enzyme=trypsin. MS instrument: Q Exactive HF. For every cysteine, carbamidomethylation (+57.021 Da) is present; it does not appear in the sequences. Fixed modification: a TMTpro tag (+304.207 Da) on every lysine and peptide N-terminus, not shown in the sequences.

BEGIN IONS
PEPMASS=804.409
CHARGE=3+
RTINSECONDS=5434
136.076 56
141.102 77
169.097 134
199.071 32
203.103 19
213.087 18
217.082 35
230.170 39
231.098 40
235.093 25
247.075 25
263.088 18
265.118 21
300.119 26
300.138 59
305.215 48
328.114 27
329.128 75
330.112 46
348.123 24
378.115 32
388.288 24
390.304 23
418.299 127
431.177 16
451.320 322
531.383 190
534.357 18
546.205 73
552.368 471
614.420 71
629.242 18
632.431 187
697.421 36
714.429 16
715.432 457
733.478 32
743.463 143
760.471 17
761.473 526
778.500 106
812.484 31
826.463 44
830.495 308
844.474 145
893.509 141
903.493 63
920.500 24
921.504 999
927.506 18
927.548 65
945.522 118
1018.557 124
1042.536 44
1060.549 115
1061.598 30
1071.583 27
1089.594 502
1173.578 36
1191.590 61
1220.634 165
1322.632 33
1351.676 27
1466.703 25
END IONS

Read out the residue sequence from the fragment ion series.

A precursor at m/z 804.409 with charge 3+ means a neutral mass of 2410.205 Da.

With water plus a proton (19.018) as the starting point, the y ladder from the C-terminus reads:
y1 451.320: +432.302 = K(+304.21)
y2 552.368: +101.048 = T
y3 715.432: +163.064 = Y
y4 844.474: +129.042 = E
y5 945.522: +101.048 = T
y6 1060.549: +115.027 = D
y7 1191.590: +131.041 = M
y8 1322.632: +131.042 = M
The whole peptide (MH+) lies 1088.58 above the last y ion, matching a gap, not read here

Series: b; read from: N-terminus; start: a proton (1.007):
b1 418.299: +417.292 = L/I with the terminal +304.21
b2 531.383: +113.084 = L/I
b3 632.431: +101.048 = T
b4 761.473: +129.042 = E
b5 921.504: +160.031 = C(+57.02)
b6 1018.557: +97.053 = P
b7 1089.594: +71.037 = A
b8 1220.634: +131.040 = M
b9 1351.676: +131.042 = M
b10 1466.703: +115.027 = D

matched_peptide = LLTECPAMMDTEYTK; calculated_mass = 2410.208 Da. The masses do not tell L from I, so that choice is not read from the ladders.

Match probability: 99%
Labelled peaks:
m/z 921.504: b5
m/z 761.473: b4
m/z 1089.594: b7
m/z 552.368: y2
m/z 715.432: y3
m/z 451.320: y1
m/z 531.383: b2
m/z 632.431: b3
m/z 1220.634: b8
m/z 844.474: y4
m/z 743.463: b4-H2O
m/z 893.509: a5
m/z 169.097: int. PA
m/z 418.299: b1
m/z 1018.557: b6
m/z 945.522: y5
m/z 1060.549: y6
m/z 141.102: int. PA-CO
m/z 329.128: int. CPA
m/z 546.205: int. PAMMD
m/z 614.420: b3-H2O
m/z 903.493: b5-H2O
m/z 1191.590: y7
m/z 300.138: int. PAM
m/z 136.076: Y immonium
m/z 305.215: tag ion
m/z 330.112: int. MDT-H2O
m/z 826.463: y4-H2O
m/z 1042.536: y6-H2O
m/z 231.098: int. TE
m/z 1173.578: y7-H2O
m/z 697.421: y3-H2O
m/z 217.082: int. DT
m/z 1322.632: y8
m/z 378.115: int. MMD
m/z 733.478: a4
m/z 199.071: int. DT-H2O
m/z 1061.598: a7
m/z 1071.583: b7-H2O
m/z 1351.676: b9
m/z 247.075: int. MD
m/z 1466.703: b10
m/z 235.093: int. MM-CO
m/z 348.123: int. MDT
m/z 390.304: a1
m/z 265.118: int. YT
m/z 203.103: int. TE-CO
m/z 263.088: int. MM
m/z 927.506: y5-H2O
m/z 534.357: y2-H2O
m/z 213.087: int. TE-H2O
m/z 431.177: int. PAMM